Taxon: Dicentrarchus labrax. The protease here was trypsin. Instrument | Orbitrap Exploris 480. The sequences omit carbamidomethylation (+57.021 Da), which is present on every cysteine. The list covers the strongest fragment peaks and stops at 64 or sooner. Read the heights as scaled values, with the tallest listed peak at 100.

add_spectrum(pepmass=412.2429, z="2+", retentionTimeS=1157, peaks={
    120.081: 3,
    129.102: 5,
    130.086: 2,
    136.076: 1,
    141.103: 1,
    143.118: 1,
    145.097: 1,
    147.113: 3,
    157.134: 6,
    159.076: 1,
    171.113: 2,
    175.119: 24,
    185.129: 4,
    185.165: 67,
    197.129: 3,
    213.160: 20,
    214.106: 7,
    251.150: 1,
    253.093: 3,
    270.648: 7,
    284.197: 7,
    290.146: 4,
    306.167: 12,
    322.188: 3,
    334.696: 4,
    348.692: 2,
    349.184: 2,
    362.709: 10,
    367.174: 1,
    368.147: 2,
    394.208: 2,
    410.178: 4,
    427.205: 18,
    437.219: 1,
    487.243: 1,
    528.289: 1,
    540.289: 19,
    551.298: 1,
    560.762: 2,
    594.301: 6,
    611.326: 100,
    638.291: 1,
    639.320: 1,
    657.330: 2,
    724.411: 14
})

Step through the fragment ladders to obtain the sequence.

Converting the precursor at m/z 412.2429 (2+) to neutral mass gives 822.471 Da.

y ladder from the C-terminus, baseline water + proton = 19.018:
y1 175.119: +156.101 = R
y2 290.146: +115.027 = D
y3 427.205: +137.059 = H
y4 540.289: +113.084 = L/I
y5 611.326: +71.037 = A
y6 724.411: +113.085 = L/I
From the end of the y ladder to the whole peptide (MH+): 99.07 = V

b ions, from the N-terminus, starting at a proton (1.007):
b2 213.160: +212.153 = possibly L/I + V
b3 284.197: +71.037 = A

Calculated mass 822.471 Da; matched peptide VIALHDR. Caveat: nothing in these steps tells L from I.

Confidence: secure, 99%
Interpreted peaks:
m/z 157.134: int IA-CO
m/z 175.119: y1
m/z 185.129: int IA
m/z 185.165: a2
m/z 213.160: b2
m/z 251.150: int LH
m/z 253.093: int HD
m/z 270.648: y4++
m/z 284.197: b3
m/z 290.146: y2
m/z 306.167: y5++
m/z 322.188: int ALH
m/z 362.709: y6++
m/z 410.178: y3-NH3
m/z 427.205: y3
m/z 540.289: y4
m/z 594.301: y5-NH3
m/z 611.326: y5
m/z 724.411: y6